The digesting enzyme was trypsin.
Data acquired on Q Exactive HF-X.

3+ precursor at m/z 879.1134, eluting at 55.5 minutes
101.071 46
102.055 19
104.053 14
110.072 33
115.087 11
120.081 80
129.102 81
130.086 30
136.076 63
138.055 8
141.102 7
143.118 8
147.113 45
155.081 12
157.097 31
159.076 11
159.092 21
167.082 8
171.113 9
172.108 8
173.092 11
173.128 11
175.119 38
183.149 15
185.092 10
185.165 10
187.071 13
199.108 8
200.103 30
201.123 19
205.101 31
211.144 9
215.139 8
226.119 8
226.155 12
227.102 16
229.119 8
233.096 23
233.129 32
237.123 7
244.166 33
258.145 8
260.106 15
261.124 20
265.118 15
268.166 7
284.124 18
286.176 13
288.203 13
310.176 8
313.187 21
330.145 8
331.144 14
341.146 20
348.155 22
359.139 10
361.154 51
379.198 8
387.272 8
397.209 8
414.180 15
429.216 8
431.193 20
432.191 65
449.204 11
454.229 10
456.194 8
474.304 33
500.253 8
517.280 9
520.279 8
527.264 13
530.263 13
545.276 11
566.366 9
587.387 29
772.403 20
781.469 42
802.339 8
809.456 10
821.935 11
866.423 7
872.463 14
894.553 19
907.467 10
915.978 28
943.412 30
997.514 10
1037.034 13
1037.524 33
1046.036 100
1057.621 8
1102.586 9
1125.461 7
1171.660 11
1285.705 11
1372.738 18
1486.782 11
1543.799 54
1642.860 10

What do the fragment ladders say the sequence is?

The precursor sits at m/z 879.1134 with charge 3+, so the neutral mass is 2634.318 Da.

The y-ion series, read from the C-terminus, with a start of 19.018 (water plus a proton):
y1 175.119: +156.101 = R
y2 288.203: +113.084 = L/I
y3 387.272: +99.069 = V
y4 474.304: +87.032 = S
y5 587.387: +113.083 = L/I
y6 781.469: +194.082 = H(+57.02)
y7 894.553: +113.084 = L/I
y8 1057.621: +163.068 = Y
y9 1171.660: +114.039 = N
y10 1285.705: +114.045 = N
y11 1372.738: +87.033 = S
y12 1486.782: +114.044 = N
y13 1543.799: +57.017 = G
y14 1642.860: +99.061 = V
Interval from the last y ion to the full peptide (MH+): 992.47 = an unresolved gap

b series from the N-terminal end, starting value H+ (1.007):
b2 233.096: +232.089 = a gap that fits M + T (order open)
b3 361.154: +128.058 = Q
b4 432.191: +71.037 = A
b5 545.276: +113.085 = L/I

The complement of y 1642.860 lies 448.20 from b 545.276: an unresolved gap

These singly charged ions give only part of the sequence: [gap 232.089]QAL[gap 448.20]VGNSNNYLH[Carbamidomethyl]LSVLR. I and L are not distinguished.

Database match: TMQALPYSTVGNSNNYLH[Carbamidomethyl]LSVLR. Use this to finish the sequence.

232.089 = TM (calculated 232.088)
448.20 = PYST (calculated 448.196)
The peptide's calculated mass is 2634.322 Da.

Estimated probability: 90%
Fragment annotation: 175.119 y(1) +R; 288.203 y(2) +L; 387.272 y(3) +V; 474.304 y(4) +S; 587.387 y(5) +L; 781.469 y(6) +H[Carbamidomethyl]; 894.553 y(7) +L; 1057.621 y(8) +Y; 1171.660 y(9) +N; 1285.705 y(10) +N; 1372.738 y(11) +S; 1486.782 y(12) +N; 1543.799 y(13) +G; 772.403 y(13)²⁺; 1642.860 y(14) +V; 821.935 y(14)²⁺; 872.463 y(15)²⁺ +T; 915.978 y(16)²⁺ +S; 997.514 y(17)²⁺ +Y; 1046.036 y(18)²⁺ +P; 1102.586 y(19)²⁺ +L; 233.096 b(2) +TM; 361.154 b(3) +Q; 432.191 b(4) +A; 545.276 b(5) +L; 907.467 y(16)-NH3²⁺; 1037.034 y(18)-H2O²⁺; 1037.524 y(18)-NH3²⁺; 414.180 b(4)-H2O; 527.264 b(5)-H2O; 205.101 a(2); 517.280 a(5); 129.102 int VG-CO; 157.097 int VG; 172.108 int QA-CO; 173.128 int TV-CO; 183.149 int LP-CO; 200.103 int QA; 201.123 int TV; 211.144 int LP; 233.129 int PY-CO; 258.145 int TVG; 260.106 int MQ; 261.124 int PY; 313.187 int QAL; 330.145 int PYS-H2O; 331.144 int MQA; 348.155 int PYS; 449.204 int PYST; 101.071 imm. Q; 104.053 imm. M; 110.072 imm. H; 136.076 imm. Y